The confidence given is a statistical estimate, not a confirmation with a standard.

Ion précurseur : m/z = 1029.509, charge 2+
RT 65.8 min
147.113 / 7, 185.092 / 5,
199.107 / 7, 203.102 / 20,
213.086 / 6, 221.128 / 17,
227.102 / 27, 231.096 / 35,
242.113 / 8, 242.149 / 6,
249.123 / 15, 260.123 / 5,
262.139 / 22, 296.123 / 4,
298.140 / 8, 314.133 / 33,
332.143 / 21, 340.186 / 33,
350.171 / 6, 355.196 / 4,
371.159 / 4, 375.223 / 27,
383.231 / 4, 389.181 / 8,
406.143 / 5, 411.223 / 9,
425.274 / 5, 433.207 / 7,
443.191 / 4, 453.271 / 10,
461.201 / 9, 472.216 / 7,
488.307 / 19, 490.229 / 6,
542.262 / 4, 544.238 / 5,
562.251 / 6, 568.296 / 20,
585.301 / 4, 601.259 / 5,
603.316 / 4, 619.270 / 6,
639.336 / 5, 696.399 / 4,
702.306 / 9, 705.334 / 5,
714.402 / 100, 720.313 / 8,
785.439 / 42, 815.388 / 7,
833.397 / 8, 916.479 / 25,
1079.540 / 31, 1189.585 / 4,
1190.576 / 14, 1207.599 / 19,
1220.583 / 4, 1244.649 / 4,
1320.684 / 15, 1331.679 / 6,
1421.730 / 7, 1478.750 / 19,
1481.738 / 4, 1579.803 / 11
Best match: TETFTGTLQYMAPEIIDK
Match probability: 0.99
Modified residues: none
Elemental formula: C92H144N20O31S
Bond coverage: 15 of 17
Species: Canis lupus
Measured neutral mass: 2057.003 Da
Cleavage: one end was not made by the enzyme
Order not shown by the fragments: T1-E2, P13-E14
Peak identities: 147.113 y1 | 262.139 y2 | 375.223 y3 | 488.307 y4 | 714.402 y6 | 785.439 y7 | 916.479 y8 | 1079.540 y9 | 1207.599 y10 | 1320.684 y11 | 1421.730 y12 | 1478.750 y13 | 1579.803 y14 | 231.096 b2 | 332.143 b3 | 1189.585 y10-H2O | 1190.576 y10-NH3 | 213.086 b2-H2O | 314.133 b3-H2O | 461.201 b4-H2O | 562.251 b5-H2O | 619.270 b6-H2O | 720.313 b7-H2O | 833.397 b8-H2O | 203.102 a2 | 199.107 internal PE-CO | 221.128 internal TF-CO | 227.102 internal PE | 242.113 internal TGT-H2O | 242.149 internal LQ | 249.123 internal TF | 260.123 internal TGT | 298.140 internal APE | 340.186 internal PEI | 350.171 internal TFT | 411.223 internal APEI | 453.271 internal PEII | 568.296 internal PEIID

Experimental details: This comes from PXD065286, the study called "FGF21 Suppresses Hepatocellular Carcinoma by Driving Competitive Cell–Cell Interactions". The sample is from Canis lupus familiaris. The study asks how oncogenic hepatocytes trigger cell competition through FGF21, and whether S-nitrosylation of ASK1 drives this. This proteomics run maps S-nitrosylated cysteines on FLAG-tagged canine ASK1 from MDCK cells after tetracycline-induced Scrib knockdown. Sample details: strain: MDCK; material: cells; genotype: FLAG-tagged ASK1 stable expression with tetracycline-inducible Scrib shRNA; extract: biotin switch, anti-FLAG immunoprecipitation of ASK1, trypsin digest. The enzyme used for digestion was trypsin. Measurements were performed with Q Exactive as the instrument.